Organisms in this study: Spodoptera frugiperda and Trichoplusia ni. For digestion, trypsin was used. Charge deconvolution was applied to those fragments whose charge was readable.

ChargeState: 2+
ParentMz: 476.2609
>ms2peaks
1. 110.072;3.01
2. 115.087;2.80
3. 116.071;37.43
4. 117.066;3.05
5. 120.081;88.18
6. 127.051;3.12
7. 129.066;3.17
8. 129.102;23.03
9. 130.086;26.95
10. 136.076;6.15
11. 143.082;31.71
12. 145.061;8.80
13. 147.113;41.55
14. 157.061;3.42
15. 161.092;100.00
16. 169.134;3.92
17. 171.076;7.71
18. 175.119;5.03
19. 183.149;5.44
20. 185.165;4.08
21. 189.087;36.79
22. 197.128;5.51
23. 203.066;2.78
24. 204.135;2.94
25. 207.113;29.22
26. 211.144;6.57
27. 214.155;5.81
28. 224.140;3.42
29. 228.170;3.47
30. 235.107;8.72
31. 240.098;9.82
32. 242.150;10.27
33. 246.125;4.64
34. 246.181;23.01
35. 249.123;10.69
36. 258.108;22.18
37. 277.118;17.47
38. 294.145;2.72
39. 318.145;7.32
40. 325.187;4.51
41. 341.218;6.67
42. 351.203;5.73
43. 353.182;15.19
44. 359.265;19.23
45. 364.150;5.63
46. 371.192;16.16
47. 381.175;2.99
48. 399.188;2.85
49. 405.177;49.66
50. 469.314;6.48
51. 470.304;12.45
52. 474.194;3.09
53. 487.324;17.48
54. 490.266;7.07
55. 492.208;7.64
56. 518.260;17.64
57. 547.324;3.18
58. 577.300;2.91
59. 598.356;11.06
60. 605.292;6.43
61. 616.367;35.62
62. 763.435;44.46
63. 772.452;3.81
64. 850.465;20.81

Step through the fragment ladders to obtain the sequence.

The precursor sits at m/z 476.2609 with charge 2+, so the neutral mass is 950.507 Da.

y series, C-terminal end first, starting from the mass of water plus a proton (19.018):
y1 147.113: +128.095 = K
y2 246.181: +99.068 = V
y3 359.265: +113.084 = L/I
y4 487.324: +128.059 = Q
y5 616.367: +129.043 = E
y6 763.435: +147.068 = F
y7 850.465: +87.030 = S
Difference between MH+ and the last y ion: 101.05 = T

Record: peptide TSFEQLVK, matched; mass 950.507 Da, calculated. The ladders do not distinguish L from I.

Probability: 99%
Annotation: 120.08 immonium F; 129.10 y1-H2O; 130.09 y1-NH3; 147.11 y1; 161.09 a2; 171.08 b2-H2O; 189.09 b2; 207.11 internal-SF-CO; 214.16 internal-QL-CO; 228.17 y2-H2O; 235.11 internal-SF; 240.10 internal-EQ-H2O; 242.15 internal-QL; 246.18 y2; 249.12 internal-FE-CO; 258.11 internal-EQ; 277.12 internal-FE; 318.15 b3-H2O; 341.22 internal-QLV; 353.18 internal-EQL-H2O; 359.27 y3; 364.15 internal-SFE; 371.19 internal-EQL; 405.18 internal-FEQ; 469.31 y4-H2O; 487.32 y4; 492.21 internal-SFEQ; 518.26 internal-FEQL; 598.36 y5-H2O; 616.37 y5; 763.44 y6; 850.47 y7